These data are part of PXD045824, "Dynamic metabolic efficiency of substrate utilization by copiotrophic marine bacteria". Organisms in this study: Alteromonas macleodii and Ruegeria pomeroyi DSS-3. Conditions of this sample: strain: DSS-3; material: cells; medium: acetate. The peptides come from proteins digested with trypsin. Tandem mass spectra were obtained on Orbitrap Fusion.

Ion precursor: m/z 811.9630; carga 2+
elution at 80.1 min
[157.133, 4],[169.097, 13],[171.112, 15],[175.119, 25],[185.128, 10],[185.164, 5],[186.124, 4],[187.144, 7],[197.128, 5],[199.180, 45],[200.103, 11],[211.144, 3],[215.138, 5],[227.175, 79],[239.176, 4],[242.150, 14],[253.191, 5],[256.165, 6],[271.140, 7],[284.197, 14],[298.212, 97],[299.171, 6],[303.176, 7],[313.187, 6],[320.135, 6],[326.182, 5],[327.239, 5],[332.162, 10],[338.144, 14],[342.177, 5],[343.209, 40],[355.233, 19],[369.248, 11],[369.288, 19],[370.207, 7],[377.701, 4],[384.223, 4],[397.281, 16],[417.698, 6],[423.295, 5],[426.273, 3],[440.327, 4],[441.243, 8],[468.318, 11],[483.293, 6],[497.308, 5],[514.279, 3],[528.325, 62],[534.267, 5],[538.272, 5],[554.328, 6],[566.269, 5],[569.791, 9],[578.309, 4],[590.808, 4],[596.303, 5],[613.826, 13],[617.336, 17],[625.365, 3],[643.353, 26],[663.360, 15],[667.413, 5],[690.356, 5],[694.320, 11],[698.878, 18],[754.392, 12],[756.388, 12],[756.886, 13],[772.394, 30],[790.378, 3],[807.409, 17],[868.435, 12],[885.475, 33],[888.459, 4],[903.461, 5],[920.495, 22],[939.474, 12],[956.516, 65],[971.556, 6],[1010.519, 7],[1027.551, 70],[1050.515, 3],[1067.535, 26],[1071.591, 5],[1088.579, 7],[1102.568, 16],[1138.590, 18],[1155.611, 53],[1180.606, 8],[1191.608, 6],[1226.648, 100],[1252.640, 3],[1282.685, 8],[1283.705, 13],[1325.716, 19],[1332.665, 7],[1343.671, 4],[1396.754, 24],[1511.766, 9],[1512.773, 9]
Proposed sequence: LLAVAQAALEDGKPAR, very high, 99%
Formula: C71H123N21O22
Mass error: -2.3 ppm
Backbone bonds with an ion: 12 of 15
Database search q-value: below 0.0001
From protein: Ribosome-binding ATPase YchF (ychF, Q5LV85)
Species: Ruegeria pomeroyi
Precursor neutral mass: 1621.911 Da
Residues whose order the peaks leave open: G12-K13, P14-A15
Fragment matches:
1226.648  y12
298.212  b3
227.175  b2
1027.551  y10
956.516  y9
528.325  y5
1155.611  y11
199.180  a2
343.209  y3
885.475  y8
772.394  y7
643.353  y6
175.119  y1
1396.754  y14
1325.716  y13
355.233  int. LAVA
369.288  a4
1138.590  y11-NH3
698.878  y14++
397.281  b4
171.112  int. AV
663.360  y13++
284.197  int. LAV
242.150  int. AVA
169.097  int. PA
613.826  y12++
468.318  b5
200.103  int. AQ
185.128  int. LA
569.791  y11-NH3++
1010.519  y10-NH3
271.140  int. AQA
370.207  int. AVAQ
299.171  int. VAQ
256.165  int. AAL
342.177  int. AQAA
326.182  y3-NH3
667.413  b7
578.309  y11++
157.133  int. LA-CO
186.124  int. GK
384.223  int. QAAL
514.279  y10++
Probably co-isolated: VSQNHQLIPAYLGAANHGNGLTR/3 at m/z 811.09, with b5 566.269, y6 617.336, y7 754.392, b7 807.409, y8 868.435, b8 920.495, y9 939.474, y11 1067.535, b10 1088.579, y13 1343.671, y15 1511.766